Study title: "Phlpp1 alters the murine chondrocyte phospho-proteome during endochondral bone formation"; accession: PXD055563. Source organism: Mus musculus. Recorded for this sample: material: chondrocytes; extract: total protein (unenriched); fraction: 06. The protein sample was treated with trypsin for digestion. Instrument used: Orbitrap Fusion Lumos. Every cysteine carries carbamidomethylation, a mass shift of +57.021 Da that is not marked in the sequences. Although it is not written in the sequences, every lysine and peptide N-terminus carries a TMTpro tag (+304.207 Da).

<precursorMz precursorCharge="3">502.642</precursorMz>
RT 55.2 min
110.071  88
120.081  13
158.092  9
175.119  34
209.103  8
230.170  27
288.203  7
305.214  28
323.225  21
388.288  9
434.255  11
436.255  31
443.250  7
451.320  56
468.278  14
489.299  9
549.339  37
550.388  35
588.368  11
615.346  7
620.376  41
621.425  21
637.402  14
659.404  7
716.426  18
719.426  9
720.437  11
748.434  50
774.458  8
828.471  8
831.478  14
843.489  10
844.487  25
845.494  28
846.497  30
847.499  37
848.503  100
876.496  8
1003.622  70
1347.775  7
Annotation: 110.071 -> Imm-H | 305.214 -> whole tag | 436.255 -> b1 | 443.250 -> b5++ | 451.320 -> y1 | 549.339 -> b2 | 550.388 -> y2 | 620.376 -> b3 | 621.425 -> y3 | 720.437 -> a4 | 748.434 -> b4
ID: MLAQHAVK
Estimated confidence: firm
Mods: only the fixed ones
Molecular formula: C55[13C]14H118N14[15N]4O16S
Backbone bonds with an ion: 7 of 7
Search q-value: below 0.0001
Species: Mus musculus
Precursor neutral mass: 1504.904 Da
Stretches of unproven order: none